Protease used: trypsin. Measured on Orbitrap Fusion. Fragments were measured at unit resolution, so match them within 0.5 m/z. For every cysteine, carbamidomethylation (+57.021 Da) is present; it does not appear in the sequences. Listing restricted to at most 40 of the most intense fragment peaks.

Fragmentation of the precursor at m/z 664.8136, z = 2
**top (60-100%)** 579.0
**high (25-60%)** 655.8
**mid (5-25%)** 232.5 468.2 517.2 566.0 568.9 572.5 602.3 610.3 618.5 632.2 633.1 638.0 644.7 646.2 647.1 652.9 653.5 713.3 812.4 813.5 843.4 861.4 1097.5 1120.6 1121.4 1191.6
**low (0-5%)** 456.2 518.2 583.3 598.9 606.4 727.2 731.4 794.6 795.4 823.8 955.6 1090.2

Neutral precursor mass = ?
In daltons, 1327.613, from (m/z − 1.00728) × 2.

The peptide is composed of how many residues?
It has 14 residues.

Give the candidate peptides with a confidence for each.
HAGMAMAGLAADGR
Estimated probability: 99%

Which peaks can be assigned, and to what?
468.2,b5
568.9,b13-H2O++
602.3,y6
655.8,precursor-H2O++
727.2,b8
812.4,a9
843.4,y9-H2O
861.4,y9
1097.5,b12
1120.6,y12
1121.4,y12 13C
1191.6,y13

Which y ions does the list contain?
y6, y9, y12 and y13.

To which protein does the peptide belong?
Proteasome subunit alpha type (KP509_09G057400, A0A8T2U885), residues 73 to 86.